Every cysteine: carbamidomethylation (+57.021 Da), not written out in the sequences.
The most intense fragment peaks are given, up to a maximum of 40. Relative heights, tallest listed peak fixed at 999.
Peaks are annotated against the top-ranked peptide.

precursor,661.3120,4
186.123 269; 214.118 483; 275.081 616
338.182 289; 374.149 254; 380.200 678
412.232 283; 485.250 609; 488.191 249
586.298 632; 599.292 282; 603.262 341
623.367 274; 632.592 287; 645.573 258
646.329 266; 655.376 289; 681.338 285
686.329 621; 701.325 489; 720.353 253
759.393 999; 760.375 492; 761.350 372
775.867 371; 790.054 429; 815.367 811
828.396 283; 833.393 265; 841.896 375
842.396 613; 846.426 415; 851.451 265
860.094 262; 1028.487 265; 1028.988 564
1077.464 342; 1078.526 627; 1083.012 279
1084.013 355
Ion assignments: {"y2": 338.182, "y3": 485.250, "y4": 586.298, "y5": 701.325, "y6": 815.367, "y8": 1077.464, "y9++": 603.262, "y15++": 1028.487, "y18+++": 790.054, "b2": 275.081, "b4": 488.191, "int. CNV": 374.149, "int. PHFNK[GG]I": 851.451, "y15++ isotope": 1028.988}
Interpretation: NCNVVPHFNK[GG]IQDFNDTFYR - 0.99
PTMs: a diglycine remnant of ubiquitin on K10
Molecular formula: C117H168N34O35S
Share of listed intensity explained: 38%
Cleavages seen: 10 of 19
Protein: NEDD8-activating enzyme E1 catalytic subunit (UBA3, Q8TBC4)
Protein positions: 138-157
Organism: Homo sapiens
Neutral mass: 2641.219 Da
Peptide ends: one end was not made by the enzyme

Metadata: The sample is from Homo sapiens. Experimental condition: treatment: vehicle (DMSO). enzyme=trypsin. Data were collected with HCD fragmentation on Orbitrap Fusion Lumos.